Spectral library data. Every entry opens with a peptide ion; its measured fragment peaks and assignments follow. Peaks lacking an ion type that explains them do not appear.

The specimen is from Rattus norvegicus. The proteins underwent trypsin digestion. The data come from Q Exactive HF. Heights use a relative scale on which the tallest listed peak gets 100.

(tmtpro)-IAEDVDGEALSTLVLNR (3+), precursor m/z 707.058
175.119 20 y1
302.098 12 internal DGE
305.214 34 cleaved tag
418.298 27 b1
489.336 16 b2
501.314 19 y4
614.399 17 y5
618.379 20 b3
715.445 26 y6
733.406 100 b4
802.478 77 y7
814.463 56 b5-H2O
832.474 46 b5
915.562 37 y8
919.500 9 a6
947.500 34 b6
986.599 28 y9
1004.522 35 b7
1133.564 23 b8
1172.667 9 y11
1204.602 17 b9
Assignment confidence: high, 99%

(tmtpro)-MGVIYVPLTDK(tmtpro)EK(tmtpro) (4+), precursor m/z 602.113
136.076 83 imm Y
183.149 14 internal PL-CO
211.144 6 internal PL
215.139 6 internal LT
305.215 25 cleaved tag
436.255 9 b1
451.320 58 y1
493.276 24 b2
564.350 20 y4²⁺
580.363 8 y2
592.345 85 b3
677.434 7 a4
705.429 100 b4
840.498 7 a5
868.492 40 b5
1012.665 9 y3
1228.740 25 y5
1341.824 9 y6
1438.879 36 y7
Assignment confidence: high, 99%

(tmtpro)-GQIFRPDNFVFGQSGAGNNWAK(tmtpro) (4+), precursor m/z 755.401
120.081 19 imm F
159.092 27 imm W
186.087 3 internal GQ
305.214 4 cleaved tag
451.320 60 y1
490.294 3 b2
522.357 84 y2
603.378 3 b3
691.410 5 y3-NH3
708.436 24 y3
805.453 3 y4-NH3
822.479 7 y4
889.520 5 b5-NH3
906.547 7 b5
976.517 4 y6-NH3
1118.627 25 b7
1232.670 21 b8
1351.743 22 a9
1362.714 3 b9-NH3
1379.738 51 b9
1450.812 29 a10
1478.807 100 b10
1522.758 3 y12-H2O
1597.880 12 a11
1625.874 52 b11
1682.897 38 b12
1782.959 18 a13
1810.954 39 b13
1869.991 4 a14
1879.976 8 b14-H2O
1897.986 18 b14
1936.992 13 b15-H2O
1955.009 26 b15
1998.049 7 a16
2026.045 16 b16
2083.067 12 b17
2179.091 3 b18-H2O
2197.110 12 b18
2311.152 10 b19
Assignment confidence: high, 99%

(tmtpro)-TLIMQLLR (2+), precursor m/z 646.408
158.092 2 y1-NH3
175.119 16 y1
271.176 3 y2-NH3
288.203 2 y2
305.214 2 cleaved tag
384.260 2 y3-NH3
401.287 1 y3
406.262 4 b1
519.346 7 b2
529.345 1 y4
632.430 16 b3
637.403 1 precursor-H2O²⁺
643.360 1 y5-NH3
660.386 4 y5
763.470 10 b4
773.470 3 y6
886.554 5 y7
891.528 12 b5
1004.613 5 b6
1291.808 100 precursor
Assignment confidence: high, 99%